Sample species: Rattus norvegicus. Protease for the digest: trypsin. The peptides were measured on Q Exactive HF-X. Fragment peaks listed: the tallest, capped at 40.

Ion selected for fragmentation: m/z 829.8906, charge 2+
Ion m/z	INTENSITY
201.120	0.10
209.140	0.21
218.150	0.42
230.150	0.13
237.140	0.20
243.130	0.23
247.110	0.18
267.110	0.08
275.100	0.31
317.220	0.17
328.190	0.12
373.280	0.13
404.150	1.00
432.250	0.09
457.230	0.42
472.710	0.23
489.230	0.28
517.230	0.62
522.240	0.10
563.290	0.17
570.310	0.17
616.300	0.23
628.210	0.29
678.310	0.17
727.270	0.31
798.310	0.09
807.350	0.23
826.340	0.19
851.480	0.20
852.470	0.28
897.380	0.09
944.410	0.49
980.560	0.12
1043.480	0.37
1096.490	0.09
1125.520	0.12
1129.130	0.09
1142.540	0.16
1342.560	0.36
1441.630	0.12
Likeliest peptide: [-17.0265]-QYELVVHEDMDVAK (almost certain)
Chemical formula: C73H111N17O25S | Error: +0.5 ppm | Backbone bonds with an ion: 11 of 13 | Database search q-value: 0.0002 | Measured neutral mass: 1657.767 Da | Order taken from the database: Q1-Y2, A13-K14
Fragment assignments: 201.120 = y2-NH3, 218.150 = y2, 247.110 = a2, 267.110 = internal HE, 275.100 = b2, 317.220 = y3, 404.150 = b3, 432.250 = y4, 472.710 = y8++, 489.230 = a4, 517.230 = b4, 522.240 = y9++, 563.290 = y5, 616.300 = b5, 678.310 = y6, 807.350 = y7, 944.410 = y8, 1043.480 = y9, 1096.490 = b9, 1125.520 = y10-NH3, 1142.540 = y10, 1342.560 = b11, 1441.630 = b12